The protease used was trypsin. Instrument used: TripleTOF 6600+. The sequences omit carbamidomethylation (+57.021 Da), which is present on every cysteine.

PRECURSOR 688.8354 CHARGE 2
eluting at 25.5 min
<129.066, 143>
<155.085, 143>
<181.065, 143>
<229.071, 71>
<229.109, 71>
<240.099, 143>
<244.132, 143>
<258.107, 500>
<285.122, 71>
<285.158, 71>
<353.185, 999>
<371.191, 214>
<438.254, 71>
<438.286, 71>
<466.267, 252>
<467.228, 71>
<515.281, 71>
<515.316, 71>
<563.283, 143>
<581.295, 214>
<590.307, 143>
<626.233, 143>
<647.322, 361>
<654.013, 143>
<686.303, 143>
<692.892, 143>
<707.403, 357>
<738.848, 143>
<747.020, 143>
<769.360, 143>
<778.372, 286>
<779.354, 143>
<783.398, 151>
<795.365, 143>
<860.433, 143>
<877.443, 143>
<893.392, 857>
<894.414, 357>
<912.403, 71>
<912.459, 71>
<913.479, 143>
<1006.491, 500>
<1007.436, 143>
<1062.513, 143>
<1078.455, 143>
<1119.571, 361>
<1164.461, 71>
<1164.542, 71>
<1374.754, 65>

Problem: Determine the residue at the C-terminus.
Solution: R (arginine).

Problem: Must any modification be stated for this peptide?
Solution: Negative.

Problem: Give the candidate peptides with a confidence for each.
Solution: {"EQLIDMGWTGAR": "99%"}

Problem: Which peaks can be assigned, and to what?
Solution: 590.307 y5+, 647.322 y6+, 778.372 y7+, 893.392 y8+, 1006.491 y9+, 1119.571 y10+, 258.107 b2+, 371.191 b3+, 240.099 b2-H2O+, 353.185 b3-H2O+, 466.267 b4-H2O+, 581.295 b5-H2O+, 769.360 b7-H2O+, 129.066 int. GA